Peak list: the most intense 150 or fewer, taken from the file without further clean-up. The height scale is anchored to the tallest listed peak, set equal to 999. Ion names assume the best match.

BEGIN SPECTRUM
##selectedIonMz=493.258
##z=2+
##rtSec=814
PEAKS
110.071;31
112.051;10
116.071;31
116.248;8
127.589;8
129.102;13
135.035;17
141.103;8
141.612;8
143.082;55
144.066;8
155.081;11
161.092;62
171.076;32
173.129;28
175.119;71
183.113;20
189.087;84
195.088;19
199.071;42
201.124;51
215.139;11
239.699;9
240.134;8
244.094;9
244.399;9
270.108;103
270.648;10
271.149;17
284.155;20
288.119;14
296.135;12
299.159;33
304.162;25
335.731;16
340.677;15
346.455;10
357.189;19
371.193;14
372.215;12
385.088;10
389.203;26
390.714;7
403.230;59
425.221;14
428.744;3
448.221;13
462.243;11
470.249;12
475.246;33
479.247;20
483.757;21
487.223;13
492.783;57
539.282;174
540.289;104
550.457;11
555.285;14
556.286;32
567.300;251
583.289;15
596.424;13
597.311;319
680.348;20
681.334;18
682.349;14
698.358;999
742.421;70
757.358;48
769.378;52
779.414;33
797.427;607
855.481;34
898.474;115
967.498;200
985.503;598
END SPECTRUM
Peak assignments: 110.071: imm(H) | 161.092: a2 | 171.076: b2-H2O | 173.129: internal TV-CO | 175.119: y1 | 183.113: internal TV-H2O | 189.087: b2 | 195.088: internal GH | 201.124: internal TV | 270.648: y4++ | 296.135: internal TGH | 299.159: y5++ | 304.162: y2 | 340.677: y6-H2O++ | 371.193: b4-H2O | 389.203: b4 | 403.230: y3 | 555.285: a6 | 583.289: b6 | 597.311: y5 | 680.348: y6-H2O | 681.334: y6-NH3 | 682.349: b7 | 698.358: y6 | 779.414: y7-H2O | 797.427: y7 | 898.474: y8 | 985.503: prec
Peptide candidates:
- STVTGHVER 99%
Modifications: none
Molecular formula: C40H68N14O15
Theoretical neutral mass: 984.4989 Da
Intensity explained: 67%
Bonds covered: 8 of 8
Protein's organism: Homo sapiens
Precursor neutral mass: 984.501 Da
Looks chimeric with: DTAMPAHSR (2+), giving 288.119: b3 | 470.249: y4 | 567.300: y5 | 769.378: y7

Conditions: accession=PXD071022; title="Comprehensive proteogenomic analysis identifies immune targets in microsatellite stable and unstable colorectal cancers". Species of origin: Homo sapiens. Sample conditions: material: primary tumor tissue (colon); clinical group: colorectal adenocarcinoma; extract: HLA class I peptides (W6/32 immunoprecipitation). There was no protease digestion in this experiment. Source instrument: Orbitrap Ascend.